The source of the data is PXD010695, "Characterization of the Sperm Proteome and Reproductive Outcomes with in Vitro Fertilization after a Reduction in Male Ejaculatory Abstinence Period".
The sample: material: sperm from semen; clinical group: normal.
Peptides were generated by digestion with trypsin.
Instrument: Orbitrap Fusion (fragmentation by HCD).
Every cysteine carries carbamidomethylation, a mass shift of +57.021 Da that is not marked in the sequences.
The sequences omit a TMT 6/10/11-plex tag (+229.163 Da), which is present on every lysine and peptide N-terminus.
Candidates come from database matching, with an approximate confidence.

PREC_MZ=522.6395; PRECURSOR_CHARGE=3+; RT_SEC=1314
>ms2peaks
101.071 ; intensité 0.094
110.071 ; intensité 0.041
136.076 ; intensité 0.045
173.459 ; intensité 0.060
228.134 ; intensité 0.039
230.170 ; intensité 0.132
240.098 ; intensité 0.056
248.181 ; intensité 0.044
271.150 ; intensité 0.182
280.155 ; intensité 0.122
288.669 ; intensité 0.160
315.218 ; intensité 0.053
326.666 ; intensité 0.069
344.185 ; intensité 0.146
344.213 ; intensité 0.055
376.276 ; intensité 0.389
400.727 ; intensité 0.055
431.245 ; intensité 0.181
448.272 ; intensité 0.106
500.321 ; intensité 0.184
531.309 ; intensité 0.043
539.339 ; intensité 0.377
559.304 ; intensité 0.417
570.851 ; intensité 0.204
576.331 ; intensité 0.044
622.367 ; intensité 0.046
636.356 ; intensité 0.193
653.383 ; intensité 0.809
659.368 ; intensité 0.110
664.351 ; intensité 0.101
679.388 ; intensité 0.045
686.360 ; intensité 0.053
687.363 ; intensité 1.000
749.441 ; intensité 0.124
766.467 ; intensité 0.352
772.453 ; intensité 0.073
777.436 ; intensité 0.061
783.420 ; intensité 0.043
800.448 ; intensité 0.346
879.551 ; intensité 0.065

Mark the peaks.
y1+ (376.276) | y2+ (539.339) | y3+ (653.383) | y4+ (766.467) | y5+ (879.551) | y3-NH3+ (636.356) | y4-NH3+ (749.441) | int LN (228.134) | imm(Y) (136.076) | intact tag (230.170)

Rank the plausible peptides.
VDNEILNYK 0.90